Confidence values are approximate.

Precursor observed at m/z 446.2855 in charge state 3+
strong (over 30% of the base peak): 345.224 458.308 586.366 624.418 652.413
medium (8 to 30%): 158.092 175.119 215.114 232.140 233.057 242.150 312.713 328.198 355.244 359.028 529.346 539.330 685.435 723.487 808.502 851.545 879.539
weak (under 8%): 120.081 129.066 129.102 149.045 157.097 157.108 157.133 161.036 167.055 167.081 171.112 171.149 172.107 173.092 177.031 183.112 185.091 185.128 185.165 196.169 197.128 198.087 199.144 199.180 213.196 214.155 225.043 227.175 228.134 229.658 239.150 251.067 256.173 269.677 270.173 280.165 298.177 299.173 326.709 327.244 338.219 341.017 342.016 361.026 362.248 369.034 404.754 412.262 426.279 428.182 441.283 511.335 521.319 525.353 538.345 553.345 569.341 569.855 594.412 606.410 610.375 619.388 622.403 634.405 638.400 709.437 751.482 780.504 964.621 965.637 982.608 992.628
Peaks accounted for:
- GA internal, 129.066
- VG-CO internal, 129.102
- VG internal, 157.097
- y1-H2O, 157.108
- AI-CO internal, 157.133
- y1-NH3, 158.092
- PS-H2O internal, 167.081
- IG internal, 171.112
- a2, 171.149
- y1, 175.119
- PS internal, 185.091
- AI internal, 185.128
- b2, 199.144
- II-CO internal, 199.180
- y2-NH3, 215.114
- II internal, 227.175
- VGA internal, 228.134
- y4²⁺, 229.658
- y2, 232.140
- GAI internal, 242.150
- PSL-H2O internal, 280.165
- PSL internal, 298.177
- b6²⁺, 326.709
- y3-NH3, 328.198
- b3-NH3, 338.219
- y3, 345.224
- b3, 355.244
- b8²⁺, 404.754
- y4-NH3, 441.283
- y4, 458.308
- a5, 511.335
- b5-H2O, 521.319
- y5, 529.346
- b5, 539.330
- y6-NH3, 569.341
- y11²⁺, 569.855
- y6, 586.366
- y12²⁺, 619.388
- a6, 624.418
- b6-H2O, 634.405
- b6, 652.413
- y7, 685.435
- a7, 723.487
- b7, 751.482
- a8, 780.504
- b8, 808.502
- a9, 851.545
- b9, 879.539
- y10, 982.608
- b10, 992.628
Top hit: VVRPSLVGAIIGR - very high, 99%
Modifications: none
Monoisotopic mass: 1335.8351 Da
Error: -0.3 ppm
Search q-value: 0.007
From protein: RRM domain-containing protein (PTSG_00905, F2TXU0)
Protein positions: 191-203
Organism: Salpingoeca rosetta
Observed mass: 1335.835 Da
Specificity: one end was not made by the enzyme
Order not fixed by the main ion series: P4-S5

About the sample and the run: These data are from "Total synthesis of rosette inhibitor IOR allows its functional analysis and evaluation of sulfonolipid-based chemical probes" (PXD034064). Protease: trypsin.